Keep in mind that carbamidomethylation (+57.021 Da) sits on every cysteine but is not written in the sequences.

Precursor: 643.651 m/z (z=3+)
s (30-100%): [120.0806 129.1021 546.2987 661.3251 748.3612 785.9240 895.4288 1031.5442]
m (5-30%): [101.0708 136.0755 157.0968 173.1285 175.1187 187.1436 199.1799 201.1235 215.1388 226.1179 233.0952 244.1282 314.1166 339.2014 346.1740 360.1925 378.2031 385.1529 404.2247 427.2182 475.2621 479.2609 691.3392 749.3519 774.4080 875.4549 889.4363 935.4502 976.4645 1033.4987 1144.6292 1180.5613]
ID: LTYLTGGDNVFGPDFGGAK
Assignment confidence: 90%
Close rivals: nothing close
PTMs: none; Elemental formula: C88H129N21O28; Calculated monoisotopic mass: 1927.9316 Da; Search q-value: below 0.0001; Measured neutral mass: 1927.931 Da; Order not fixed by the main ion series: L1-T2, L4-N9, P13-D14, F15-K19
Fragment annotation: 479.2609 = y5 | 691.3392 = y7 | 346.1740 = y7^2 | 748.3612 = y8 | 895.4288 = y9 | 215.1388 = b2 | 378.2031 = b3 | 935.4502 = b9 | 129.1021 = y1-H2O | 201.1235 = y2-NH3 | 360.1925 = b3-H2O | 187.1436 = a2 | 120.0806 = F immonium | 136.0755 = Y immonium
Probable second peptide in the scan: EMAAFAQFGSDLDAATQR (3+, m/z 643.63): 175.1187 = y1 | 404.2247 = y3 | 475.2621 = y4 | 546.2987 = y5 | 661.3251 = y6 | 774.4080 = y7 | 889.4363 = y8 | 976.4645 = y9 | 1180.5613 = y11

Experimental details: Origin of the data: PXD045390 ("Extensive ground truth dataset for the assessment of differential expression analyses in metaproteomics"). Proteolysis: trypsin. The peptide ions were fragmented by HCD; the mass spectrometer was Orbitrap Exploris 480.